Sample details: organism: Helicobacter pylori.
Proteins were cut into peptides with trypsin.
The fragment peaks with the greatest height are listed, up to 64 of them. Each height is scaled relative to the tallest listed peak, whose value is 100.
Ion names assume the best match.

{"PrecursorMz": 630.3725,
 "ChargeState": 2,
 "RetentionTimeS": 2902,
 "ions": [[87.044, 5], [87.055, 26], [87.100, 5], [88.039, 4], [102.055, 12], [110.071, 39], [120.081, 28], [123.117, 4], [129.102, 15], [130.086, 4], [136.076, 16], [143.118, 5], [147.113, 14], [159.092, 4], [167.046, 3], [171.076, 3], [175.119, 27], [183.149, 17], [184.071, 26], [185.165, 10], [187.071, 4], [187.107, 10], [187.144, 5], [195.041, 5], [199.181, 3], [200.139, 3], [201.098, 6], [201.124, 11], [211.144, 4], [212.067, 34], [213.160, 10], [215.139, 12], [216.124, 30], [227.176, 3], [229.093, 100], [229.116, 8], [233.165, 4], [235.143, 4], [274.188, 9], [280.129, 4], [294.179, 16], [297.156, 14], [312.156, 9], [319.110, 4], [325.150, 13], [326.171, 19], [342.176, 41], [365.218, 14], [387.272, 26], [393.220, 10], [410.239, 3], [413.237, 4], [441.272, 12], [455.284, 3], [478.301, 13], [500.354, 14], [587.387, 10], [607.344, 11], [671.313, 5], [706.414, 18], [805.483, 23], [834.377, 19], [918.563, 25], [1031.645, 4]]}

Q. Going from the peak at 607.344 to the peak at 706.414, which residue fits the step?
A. The residue matching the gap of 99.070 is valine (V), residue mass 99.068.

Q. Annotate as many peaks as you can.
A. [(147.113, "y1 +K"), (294.179, "y2 +F"), (365.218, "y3 +A"), (478.301, "y4 +L"), (607.344, "y5 +E"), (706.414, "y6 +V"), (805.483, "y7 +V"), (918.563, "y8 +L"), (1031.645, "y9 +I"), (229.093, "b2 +NN"), (342.176, "b3 +I"), (129.102, "y1-H2O"), (130.086, "y1-NH3"), (212.067, "b2-NH3"), (325.150, "b3-NH3"), (87.055, "a1"), (201.098, "a2"), (185.165, "internal-LV-CO"), (199.181, "internal-IL-CO"), (201.124, "internal-VE-CO"), (213.160, "internal-LV"), (227.176, "internal-IL"), (229.116, "internal-VE"), (413.237, "internal-VELA"), (441.272, "internal-LVVE"), (102.055, "imm(E)"), (120.081, "imm(F)")]

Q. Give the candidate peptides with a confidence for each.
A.
1. NNILVVELAFK (0.99)

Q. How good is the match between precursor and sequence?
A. We calculate m/z 630.3715, so the error is +1.5 ppm.

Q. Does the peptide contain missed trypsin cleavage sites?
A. Count: 0.

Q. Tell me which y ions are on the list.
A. y1, y2, y3, y4, y5, y6, y7, y8 and y9.